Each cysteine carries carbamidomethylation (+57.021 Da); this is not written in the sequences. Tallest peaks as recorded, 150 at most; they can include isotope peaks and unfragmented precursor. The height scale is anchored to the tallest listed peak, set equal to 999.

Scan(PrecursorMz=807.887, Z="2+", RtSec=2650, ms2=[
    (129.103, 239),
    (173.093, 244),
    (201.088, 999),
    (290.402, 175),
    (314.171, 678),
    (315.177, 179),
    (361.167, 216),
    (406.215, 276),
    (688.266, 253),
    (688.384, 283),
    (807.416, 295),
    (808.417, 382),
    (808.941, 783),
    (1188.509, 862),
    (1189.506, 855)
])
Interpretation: EAIIGTMSNEYCVK
Certainty: 90%
Alternatives: none found
Mods: only the fixed ones; Formula: C68H111N17O24S2; Monoisotopic mass: 1613.7429 Da; Matched intensity: 64%; Cleavages seen: 4 of 13; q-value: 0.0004; Protein: PH domain-containing protein DDB_G0275795 (DDB_G0275795, Q1ZXL0); Location: 732-745; Organism: Dictyostelium discoideum; Order not fixed by the main ion series: E1-A2, G5-Y11, C12-K14
Peak annotations: 406.215 y3 | 1188.509 y10 | 201.088 b2 | 314.171 b3 | 129.103 y1-H2O | 173.093 a2 | 315.177 b3 iso1 | 1189.506 y10 iso1

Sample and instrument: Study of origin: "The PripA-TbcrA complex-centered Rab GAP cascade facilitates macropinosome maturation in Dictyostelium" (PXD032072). Source organism: Dictyostelium discoideum. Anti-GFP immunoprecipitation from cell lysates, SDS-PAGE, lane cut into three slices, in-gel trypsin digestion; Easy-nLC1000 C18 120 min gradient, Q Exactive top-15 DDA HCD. Proteolytic enzyme: trypsin. MS2 spectra: HCD, acquired on Q Exactive.